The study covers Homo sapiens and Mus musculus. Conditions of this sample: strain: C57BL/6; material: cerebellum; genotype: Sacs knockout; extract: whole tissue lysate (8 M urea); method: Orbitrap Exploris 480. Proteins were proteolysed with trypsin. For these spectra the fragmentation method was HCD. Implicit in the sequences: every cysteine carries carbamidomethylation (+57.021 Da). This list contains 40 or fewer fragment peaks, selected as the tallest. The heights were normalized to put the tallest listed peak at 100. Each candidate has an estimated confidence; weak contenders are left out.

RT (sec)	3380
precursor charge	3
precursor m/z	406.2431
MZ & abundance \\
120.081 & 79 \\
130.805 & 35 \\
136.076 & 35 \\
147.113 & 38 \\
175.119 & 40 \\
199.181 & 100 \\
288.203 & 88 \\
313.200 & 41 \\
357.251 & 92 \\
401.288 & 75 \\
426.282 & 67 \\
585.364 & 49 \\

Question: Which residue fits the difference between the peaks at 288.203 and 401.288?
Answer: They sit 113.085 apart, and that matches leucine or isoleucine (L/I) (residue mass 113.084).

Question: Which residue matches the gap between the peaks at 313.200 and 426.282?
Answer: The distance between the peaks is 113.082, which fits the residue mass of leucine or isoleucine (L/I), 113.084.

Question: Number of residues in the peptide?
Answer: 10 residues in total.

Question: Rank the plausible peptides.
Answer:
  RVGLENFLLR	secure

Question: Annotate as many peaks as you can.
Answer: 175.12 y1, 288.20 y2, 401.29 y3, 313.20 b3, 426.28 b4, 120.08 b2-NH3 2+

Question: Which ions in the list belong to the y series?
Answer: y1, y2 and y3.